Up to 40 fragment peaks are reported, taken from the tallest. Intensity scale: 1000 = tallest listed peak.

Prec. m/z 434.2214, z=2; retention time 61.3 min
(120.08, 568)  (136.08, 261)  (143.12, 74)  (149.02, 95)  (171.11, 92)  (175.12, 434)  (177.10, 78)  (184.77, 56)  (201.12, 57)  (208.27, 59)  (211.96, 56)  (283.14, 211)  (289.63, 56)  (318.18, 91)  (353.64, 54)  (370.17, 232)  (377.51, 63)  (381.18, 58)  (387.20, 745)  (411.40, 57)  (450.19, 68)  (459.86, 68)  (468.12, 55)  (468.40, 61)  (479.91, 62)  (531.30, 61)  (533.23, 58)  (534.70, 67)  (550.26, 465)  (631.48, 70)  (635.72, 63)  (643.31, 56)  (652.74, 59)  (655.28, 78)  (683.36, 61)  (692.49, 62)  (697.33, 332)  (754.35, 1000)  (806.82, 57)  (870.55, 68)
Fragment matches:
120.08 F immonium
136.08 Y immonium
143.12 a_2
171.11 b_2
175.12 y_1
318.18 b_3
370.17 y_3-NH3
387.20 y_3
533.23 y_4-NH3
550.26 y_4
697.33 y_5
754.35 y_6
Matches: {"LGFYPDR": "99%"}
Molecular formula: C41H58N10O11
Monoisotopic mass: 866.4287 Da
Error: -0.5 ppm
Share of listed intensity explained: 69%
Cleavages seen: 5 of 6
Precursor neutral mass: 866.428 Da
Residues whose order the peaks leave open: P5-D6

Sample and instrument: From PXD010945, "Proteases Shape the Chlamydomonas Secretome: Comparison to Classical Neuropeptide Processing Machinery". Source species: Chlamydomonas reinhardtii. The sample: material: soluble secretome of mating gametes; extract: SDS-PAGE gel slice, tryptic digest. enzyme=trypsin. Acquired on Orbitrap Fusion.